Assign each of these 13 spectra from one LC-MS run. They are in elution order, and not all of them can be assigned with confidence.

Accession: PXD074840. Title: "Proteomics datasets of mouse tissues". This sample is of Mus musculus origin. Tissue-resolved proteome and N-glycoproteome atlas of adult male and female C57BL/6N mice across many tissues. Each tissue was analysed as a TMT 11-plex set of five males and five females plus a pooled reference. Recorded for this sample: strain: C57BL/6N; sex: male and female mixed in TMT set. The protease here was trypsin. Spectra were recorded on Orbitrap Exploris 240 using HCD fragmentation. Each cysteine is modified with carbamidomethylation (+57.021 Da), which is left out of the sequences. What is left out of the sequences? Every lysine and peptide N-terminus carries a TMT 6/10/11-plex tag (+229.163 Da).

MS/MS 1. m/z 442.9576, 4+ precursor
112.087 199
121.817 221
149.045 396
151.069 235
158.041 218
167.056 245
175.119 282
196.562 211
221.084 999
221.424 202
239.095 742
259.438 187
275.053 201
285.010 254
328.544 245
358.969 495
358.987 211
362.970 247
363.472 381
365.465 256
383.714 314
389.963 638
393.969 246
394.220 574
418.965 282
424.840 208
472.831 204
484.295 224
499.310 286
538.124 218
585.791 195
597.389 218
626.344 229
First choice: no reliable match
Precursor neutral mass: 1767.801 Da

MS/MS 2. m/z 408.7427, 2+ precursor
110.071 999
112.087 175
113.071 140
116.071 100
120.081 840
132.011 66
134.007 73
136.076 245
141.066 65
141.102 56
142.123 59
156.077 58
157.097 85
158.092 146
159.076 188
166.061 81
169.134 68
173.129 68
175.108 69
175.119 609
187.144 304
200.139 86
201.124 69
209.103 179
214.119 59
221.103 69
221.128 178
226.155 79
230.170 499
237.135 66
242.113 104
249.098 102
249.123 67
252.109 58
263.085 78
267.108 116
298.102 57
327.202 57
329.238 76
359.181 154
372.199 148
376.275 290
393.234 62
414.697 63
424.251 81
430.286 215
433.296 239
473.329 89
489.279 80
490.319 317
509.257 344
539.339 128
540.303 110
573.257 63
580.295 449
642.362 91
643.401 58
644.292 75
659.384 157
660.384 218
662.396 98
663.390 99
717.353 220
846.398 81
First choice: unknown
Precursor neutral mass: 815.471 Da

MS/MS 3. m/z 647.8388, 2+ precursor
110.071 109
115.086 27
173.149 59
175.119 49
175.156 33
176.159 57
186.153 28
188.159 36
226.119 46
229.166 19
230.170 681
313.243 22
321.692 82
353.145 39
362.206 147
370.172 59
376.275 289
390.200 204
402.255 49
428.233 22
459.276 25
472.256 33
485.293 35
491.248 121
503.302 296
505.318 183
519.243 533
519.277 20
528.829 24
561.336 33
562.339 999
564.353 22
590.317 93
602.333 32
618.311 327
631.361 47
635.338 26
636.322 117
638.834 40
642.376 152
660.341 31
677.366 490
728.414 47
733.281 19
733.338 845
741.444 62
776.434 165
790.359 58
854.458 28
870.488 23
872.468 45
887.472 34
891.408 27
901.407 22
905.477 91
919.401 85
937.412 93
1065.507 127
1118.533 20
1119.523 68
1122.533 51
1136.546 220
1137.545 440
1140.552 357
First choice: unknown
Precursor neutral mass: 1293.663 Da

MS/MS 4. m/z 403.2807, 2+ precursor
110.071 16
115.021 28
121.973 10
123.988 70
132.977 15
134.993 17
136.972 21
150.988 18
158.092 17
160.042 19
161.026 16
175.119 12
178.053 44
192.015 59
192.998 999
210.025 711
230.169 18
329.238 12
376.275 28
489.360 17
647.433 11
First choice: not identified
Precursor neutral mass: 804.547 Da

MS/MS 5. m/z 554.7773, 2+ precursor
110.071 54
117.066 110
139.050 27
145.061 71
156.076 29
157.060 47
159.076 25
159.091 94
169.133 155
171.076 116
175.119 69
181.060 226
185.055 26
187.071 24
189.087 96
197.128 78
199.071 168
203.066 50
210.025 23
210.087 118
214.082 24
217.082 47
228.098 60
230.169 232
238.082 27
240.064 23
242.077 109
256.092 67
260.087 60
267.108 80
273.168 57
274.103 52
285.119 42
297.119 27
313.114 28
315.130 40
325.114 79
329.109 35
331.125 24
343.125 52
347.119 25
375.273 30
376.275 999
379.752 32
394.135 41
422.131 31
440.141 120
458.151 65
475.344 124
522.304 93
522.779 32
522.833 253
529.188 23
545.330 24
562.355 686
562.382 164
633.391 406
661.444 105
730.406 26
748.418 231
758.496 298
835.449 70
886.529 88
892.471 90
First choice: unknown
Precursor neutral mass: 1107.540 Da

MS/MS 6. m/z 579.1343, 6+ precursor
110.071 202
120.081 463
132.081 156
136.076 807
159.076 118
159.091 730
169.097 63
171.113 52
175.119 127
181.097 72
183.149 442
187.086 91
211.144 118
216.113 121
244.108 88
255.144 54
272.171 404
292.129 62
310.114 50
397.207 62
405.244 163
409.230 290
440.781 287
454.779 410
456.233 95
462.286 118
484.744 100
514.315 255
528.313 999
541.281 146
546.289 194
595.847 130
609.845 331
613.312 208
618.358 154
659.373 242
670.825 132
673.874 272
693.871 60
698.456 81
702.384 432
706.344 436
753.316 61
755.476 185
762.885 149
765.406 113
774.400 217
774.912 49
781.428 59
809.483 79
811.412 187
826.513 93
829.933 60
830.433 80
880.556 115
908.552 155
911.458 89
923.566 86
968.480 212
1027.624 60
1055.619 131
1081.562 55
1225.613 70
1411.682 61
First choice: not identified
Precursor neutral mass: 3468.762 Da

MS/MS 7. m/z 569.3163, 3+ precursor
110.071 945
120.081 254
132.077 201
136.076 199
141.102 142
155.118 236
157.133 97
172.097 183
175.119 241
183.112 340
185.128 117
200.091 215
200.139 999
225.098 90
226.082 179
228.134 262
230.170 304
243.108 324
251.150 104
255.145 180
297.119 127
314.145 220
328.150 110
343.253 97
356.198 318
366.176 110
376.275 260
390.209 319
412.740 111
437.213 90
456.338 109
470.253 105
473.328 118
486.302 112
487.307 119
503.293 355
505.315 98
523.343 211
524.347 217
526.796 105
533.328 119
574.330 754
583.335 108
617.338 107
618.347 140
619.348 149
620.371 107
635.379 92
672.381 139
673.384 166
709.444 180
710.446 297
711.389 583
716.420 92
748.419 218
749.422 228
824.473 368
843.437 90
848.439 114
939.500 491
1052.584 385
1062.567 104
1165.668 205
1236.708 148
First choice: no peptide assigned
Precursor neutral mass: 1704.927 Da

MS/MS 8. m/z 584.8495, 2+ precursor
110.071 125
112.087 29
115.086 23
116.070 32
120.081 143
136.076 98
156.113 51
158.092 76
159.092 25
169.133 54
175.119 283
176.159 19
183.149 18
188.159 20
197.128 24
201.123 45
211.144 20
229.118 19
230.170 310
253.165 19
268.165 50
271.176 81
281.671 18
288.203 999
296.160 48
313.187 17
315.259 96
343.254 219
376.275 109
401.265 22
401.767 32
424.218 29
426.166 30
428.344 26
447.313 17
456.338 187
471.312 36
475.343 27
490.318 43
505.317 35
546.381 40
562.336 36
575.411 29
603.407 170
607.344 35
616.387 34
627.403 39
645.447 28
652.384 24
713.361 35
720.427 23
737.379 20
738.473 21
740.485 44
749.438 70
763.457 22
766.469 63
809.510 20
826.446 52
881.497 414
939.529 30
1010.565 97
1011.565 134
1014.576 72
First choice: LIFYDLR
Confidence: likely
Precursor neutral mass: 1167.684 Da
Peaks accounted for:
  175.119 y1+
  288.203 y2+
  713.361 y5+
  826.446 y6+
  343.254 b1+
  456.338 b2+
  603.407 b3+
  766.469 b4+
  881.497 b5+
  158.092 y1-NH3+
  271.176 y2-NH3+
  315.259 a1+
  428.344 a2+
  575.411 a3+
  738.473 a4+
  201.123 int. DL-CO
  229.118 int. DL
  426.166 int. FYD
  112.087 immonium R-NH3
  120.081 immonium F
  136.076 immonium Y
  230.170 intact tag

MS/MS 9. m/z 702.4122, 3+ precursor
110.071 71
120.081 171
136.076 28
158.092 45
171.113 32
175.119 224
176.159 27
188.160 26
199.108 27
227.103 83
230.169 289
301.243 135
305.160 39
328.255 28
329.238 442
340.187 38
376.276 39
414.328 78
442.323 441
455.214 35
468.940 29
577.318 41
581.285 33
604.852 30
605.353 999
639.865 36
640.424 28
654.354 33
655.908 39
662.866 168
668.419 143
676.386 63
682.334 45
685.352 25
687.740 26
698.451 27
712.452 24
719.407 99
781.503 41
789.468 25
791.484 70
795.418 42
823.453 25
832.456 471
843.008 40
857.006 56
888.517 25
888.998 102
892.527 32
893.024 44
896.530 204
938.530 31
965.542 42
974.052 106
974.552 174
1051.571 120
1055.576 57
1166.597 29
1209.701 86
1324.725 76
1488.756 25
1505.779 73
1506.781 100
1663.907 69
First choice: none found
Precursor neutral mass: 2104.215 Da

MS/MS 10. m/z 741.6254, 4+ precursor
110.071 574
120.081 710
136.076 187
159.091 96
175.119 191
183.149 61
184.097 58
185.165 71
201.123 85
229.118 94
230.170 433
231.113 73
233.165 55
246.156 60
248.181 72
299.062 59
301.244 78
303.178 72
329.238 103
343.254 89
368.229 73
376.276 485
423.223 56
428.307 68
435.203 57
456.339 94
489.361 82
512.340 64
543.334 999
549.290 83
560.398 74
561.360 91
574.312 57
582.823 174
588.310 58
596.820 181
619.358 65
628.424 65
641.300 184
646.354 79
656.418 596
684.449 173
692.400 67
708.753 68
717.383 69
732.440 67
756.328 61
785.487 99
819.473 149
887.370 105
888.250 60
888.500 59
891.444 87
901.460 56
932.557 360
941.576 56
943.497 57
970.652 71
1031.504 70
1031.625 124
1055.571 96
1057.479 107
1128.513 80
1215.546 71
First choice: unassigned
Precursor neutral mass: 2962.472 Da

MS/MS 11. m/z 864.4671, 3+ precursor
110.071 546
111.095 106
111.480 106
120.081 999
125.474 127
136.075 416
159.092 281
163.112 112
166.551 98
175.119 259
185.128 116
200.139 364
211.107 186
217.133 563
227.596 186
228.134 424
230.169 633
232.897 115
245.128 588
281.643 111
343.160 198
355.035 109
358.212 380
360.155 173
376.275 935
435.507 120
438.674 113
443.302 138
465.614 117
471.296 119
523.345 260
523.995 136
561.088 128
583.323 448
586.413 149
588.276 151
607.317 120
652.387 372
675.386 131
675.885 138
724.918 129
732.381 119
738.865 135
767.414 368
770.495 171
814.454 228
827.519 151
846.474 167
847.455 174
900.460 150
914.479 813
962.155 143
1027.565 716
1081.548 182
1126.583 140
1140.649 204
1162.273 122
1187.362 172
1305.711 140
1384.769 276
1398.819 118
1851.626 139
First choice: no peptide assigned
Precursor neutral mass: 2590.379 Da

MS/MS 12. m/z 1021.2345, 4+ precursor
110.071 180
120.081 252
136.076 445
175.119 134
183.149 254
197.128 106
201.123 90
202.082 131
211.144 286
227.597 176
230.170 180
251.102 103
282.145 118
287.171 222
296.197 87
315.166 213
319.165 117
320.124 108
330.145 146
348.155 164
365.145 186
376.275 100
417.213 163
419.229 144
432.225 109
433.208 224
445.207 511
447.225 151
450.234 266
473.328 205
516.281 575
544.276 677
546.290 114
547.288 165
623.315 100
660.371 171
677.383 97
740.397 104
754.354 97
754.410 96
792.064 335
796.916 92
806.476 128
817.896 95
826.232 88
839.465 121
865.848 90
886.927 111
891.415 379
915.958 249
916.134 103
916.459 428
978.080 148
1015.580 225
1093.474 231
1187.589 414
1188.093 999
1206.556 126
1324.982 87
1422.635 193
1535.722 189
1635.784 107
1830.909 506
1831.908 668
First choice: no reliable match
Precursor neutral mass: 4080.909 Da

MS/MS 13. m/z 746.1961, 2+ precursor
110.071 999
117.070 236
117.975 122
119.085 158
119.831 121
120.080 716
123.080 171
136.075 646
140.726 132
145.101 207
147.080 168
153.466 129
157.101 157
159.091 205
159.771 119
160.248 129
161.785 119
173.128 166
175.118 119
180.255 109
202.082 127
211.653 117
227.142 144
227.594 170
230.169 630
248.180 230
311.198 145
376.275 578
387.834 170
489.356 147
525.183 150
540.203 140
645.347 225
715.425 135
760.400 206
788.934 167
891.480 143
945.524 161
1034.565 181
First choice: no reliable match
Precursor neutral mass: 1490.378 Da